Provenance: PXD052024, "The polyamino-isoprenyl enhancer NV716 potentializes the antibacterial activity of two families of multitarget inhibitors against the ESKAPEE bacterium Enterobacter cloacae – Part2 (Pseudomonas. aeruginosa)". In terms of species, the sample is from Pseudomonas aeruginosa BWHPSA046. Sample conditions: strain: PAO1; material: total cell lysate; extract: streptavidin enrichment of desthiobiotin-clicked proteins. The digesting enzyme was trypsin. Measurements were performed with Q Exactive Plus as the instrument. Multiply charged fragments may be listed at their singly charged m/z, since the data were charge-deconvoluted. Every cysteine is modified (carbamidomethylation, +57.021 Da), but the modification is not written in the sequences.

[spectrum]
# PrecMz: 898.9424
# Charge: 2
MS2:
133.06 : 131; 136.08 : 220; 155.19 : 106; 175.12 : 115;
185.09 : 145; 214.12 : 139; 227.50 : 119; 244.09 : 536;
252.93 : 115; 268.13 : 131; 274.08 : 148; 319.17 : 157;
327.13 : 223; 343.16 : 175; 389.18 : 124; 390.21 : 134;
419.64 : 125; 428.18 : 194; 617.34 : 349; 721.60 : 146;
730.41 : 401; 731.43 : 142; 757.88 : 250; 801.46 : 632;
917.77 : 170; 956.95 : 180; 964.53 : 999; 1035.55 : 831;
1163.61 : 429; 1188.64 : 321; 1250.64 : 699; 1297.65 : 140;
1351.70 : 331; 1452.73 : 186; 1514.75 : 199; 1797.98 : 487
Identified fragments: y(1) +R = 175.12; y(3) +GS = 319.17; y(4) +A = 390.21; y(6) +NI = 617.34; y(7) +L = 730.41; y(8) +A = 801.46; y(9) +Y = 964.53; y(10) +A = 1035.55; y(11) +Q = 1163.61; y(12) +S = 1250.64; y(13) +T = 1351.70; y(14) +T = 1452.73; b(2) +DQ = 244.09; b(3)-H2O = 327.13; b(4)-H2O = 428.18; immonium Y = 136.08
First choice: DQTTTSQAYALNIAGSR (99%)
Molecular formula: C74H121N23O29
Monoisotopic mass: 1795.8701 Da
Precursor error: +0.1 ppm
Explained intensity: 65%
Order taken from the database: D1-Q2, N12-I13, G15-S16